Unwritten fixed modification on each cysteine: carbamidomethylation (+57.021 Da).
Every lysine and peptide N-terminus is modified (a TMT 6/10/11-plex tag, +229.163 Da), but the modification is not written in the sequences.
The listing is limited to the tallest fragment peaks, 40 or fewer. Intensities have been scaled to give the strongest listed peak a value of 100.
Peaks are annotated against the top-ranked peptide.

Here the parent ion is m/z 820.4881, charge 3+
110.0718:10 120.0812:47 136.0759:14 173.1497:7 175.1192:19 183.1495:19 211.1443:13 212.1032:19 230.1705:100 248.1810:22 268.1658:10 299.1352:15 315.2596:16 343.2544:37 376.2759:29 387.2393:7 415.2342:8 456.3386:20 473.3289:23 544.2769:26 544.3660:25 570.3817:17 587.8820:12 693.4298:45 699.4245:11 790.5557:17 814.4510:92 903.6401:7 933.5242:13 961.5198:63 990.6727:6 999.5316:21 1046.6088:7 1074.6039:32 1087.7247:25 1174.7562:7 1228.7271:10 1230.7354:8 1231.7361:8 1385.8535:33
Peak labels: Imm-F 120.0812, int IP-28 183.1495, int IP 211.1443, int PN 212.1032, tag ion 230.1705, int PNS 299.1352, a1 315.2596, b1 343.2544, y1 376.2759, b2 456.3386, y6^2+ 544.3660, b3 570.3817, y7^2+ 587.8820, y9^2+ 693.4298, b4 699.4245, y3 790.5557, b5 814.4510, y4 903.6401, a6 933.5242, b6 961.5198, y5 990.6727, a7 1046.6088, b7 1074.6039, y6 1087.7247, y7 1174.7562, y9 1385.8535
Top hit: LLNEDFIPNSPSLGKK (99%)
PTMs: only the fixed ones
Chemical formula: C104[13C]12H190N23[15N]3O31
Monoisotopic mass: 2458.4404 Da
Mass error: +0.8 ppm
Matched intensity: 79%
Bonds covered: 13 of 15
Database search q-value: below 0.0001
Observed mass: 2458.442 Da
Residues whose order the peaks leave open: P8-N9, G14-K15

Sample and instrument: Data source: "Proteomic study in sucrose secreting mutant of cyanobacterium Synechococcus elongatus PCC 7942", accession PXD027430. This one is from Synechococcus elongatus PCC 7942 = FACHB-805. Sample details: strain: PCC 7942. Digestion was done with trypsin. MS instrument: Q Exactive HF.